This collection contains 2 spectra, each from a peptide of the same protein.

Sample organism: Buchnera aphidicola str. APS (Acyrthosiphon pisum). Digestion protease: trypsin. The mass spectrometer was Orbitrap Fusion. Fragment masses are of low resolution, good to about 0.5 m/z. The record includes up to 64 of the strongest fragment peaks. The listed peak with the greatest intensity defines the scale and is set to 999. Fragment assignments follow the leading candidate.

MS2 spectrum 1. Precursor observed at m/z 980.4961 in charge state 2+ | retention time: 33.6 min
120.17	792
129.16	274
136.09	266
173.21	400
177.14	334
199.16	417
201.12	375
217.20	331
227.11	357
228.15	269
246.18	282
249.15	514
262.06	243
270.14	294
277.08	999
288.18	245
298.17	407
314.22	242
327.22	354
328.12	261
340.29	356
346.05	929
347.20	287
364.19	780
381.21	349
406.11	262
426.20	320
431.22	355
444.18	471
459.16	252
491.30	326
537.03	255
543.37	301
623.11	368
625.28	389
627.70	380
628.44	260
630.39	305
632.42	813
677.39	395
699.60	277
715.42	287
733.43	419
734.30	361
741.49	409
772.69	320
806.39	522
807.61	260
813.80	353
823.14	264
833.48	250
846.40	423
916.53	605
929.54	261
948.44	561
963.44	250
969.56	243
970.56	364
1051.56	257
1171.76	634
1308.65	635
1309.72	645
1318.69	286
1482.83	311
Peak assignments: y11 (1171.76) | b5 (444.18) | b9 (846.40) | b2-H2O (199.16) | y7 (741.49) | b3-H2O (298.17) | b2 (217.20) | y5 (491.30) | b5-H2O (426.20) | b6 (543.37) | y12 (1318.69) | y1-H2O (129.16) | immonium Y (136.09) | y16++ (823.14) | a3 (288.18)
Putative IDs:
1. DTVGAVVM(ox)GPYIHISEGAK (confidence 99%)

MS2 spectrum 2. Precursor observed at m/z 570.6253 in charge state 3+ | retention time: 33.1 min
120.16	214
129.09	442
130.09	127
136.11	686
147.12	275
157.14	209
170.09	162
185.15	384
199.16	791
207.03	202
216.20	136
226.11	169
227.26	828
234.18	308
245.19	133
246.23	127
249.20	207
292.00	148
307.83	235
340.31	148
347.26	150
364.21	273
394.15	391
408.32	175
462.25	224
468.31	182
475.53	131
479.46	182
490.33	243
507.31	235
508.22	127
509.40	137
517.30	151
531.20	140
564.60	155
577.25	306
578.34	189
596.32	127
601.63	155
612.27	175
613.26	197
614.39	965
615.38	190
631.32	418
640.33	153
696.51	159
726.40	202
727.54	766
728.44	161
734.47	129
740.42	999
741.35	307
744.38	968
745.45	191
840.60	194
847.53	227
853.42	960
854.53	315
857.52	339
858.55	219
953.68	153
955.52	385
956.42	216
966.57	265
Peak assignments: y6 (740.42) | b7 (744.38) | y7 (853.42) | immonium Y (136.11) | y1-H2O (129.09) | b6 (631.32) | b8 (857.52) | y7 isotope (854.53) | y2 (234.18) | y6 isotope (741.35) | y5 (577.25) | y1 (147.12) | y8 (966.57) | y4 (462.25) | b8 isotope (858.55) | b6-H2O (613.26) | b7 isotope (745.45) | b2-NH3 (226.11) | y3 (347.26) | y2-H2O (216.20) | y13++ (734.47)
Putative IDs:
1. NKGEDSLIIYDDLSK (confidence 99%)

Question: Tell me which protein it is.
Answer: ATP synthase subunit alpha (atpA, P57122).

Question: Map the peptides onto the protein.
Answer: DTVGAVVMGPYIHISEGAK (69-87), NKGEDSLIIYDDLSK (251-265).

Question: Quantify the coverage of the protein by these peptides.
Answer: They cover 7% of the protein, 34 of its 512 residues.